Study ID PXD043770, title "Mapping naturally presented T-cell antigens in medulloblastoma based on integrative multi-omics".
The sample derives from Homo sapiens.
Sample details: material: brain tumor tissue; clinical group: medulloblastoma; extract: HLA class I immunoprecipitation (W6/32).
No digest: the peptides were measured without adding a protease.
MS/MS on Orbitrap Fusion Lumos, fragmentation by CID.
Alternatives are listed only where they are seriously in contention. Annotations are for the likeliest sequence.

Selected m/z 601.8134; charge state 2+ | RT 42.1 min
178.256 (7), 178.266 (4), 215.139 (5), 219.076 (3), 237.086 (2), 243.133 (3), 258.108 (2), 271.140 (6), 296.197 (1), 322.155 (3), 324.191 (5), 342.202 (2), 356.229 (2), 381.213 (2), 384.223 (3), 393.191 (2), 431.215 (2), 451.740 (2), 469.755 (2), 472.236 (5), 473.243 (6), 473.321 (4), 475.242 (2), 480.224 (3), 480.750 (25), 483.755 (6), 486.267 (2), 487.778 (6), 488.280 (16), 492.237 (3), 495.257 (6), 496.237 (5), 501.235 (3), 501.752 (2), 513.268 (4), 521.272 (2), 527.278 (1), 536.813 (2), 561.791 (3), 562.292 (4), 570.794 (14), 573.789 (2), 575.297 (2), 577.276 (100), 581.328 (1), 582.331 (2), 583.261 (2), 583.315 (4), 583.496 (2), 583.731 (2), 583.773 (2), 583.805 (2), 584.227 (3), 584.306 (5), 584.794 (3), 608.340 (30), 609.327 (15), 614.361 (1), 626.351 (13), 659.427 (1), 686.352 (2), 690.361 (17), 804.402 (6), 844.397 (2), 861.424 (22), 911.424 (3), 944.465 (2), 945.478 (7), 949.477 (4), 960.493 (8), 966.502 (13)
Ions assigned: 322.155 [y2], 393.191 [y3], 480.224 [y4], 577.276 [y5], 690.361 [y6], 804.402 [y7], 861.424 [y8], 431.215 [y8^2], 960.493 [y9], 480.750 [y9^2], 243.133 [b2], 342.202 [b3], 513.268 [b5], 626.351 [b6], 844.397 [y8-NH3], 472.236 [y9-NH3^2], 324.191 [b3-H2O], 381.213 [b4-H2O], 495.257 [b5-H2O], 496.237 [b5-NH3], 608.340 [b6-H2O], 609.327 [b6-NH3], 215.139 [a2], 271.140 [VGN internal], 384.223 [IVGN internal]
Best match: EIVGNLPSAM[Oxidation]R
Chance of being right: 99%
Theoretical neutral mass: 1201.6125 Da
Precursor mass error: -0.2 ppm
Matched intensity: 64%
Backbone bonds with an ion: 8 of 10
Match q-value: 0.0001
From protein: Kelch-like protein 23 (KLHL23, Q8NBE8)
Organism: Homo sapiens
Order not shown by the fragments: E1-I2, M10-R11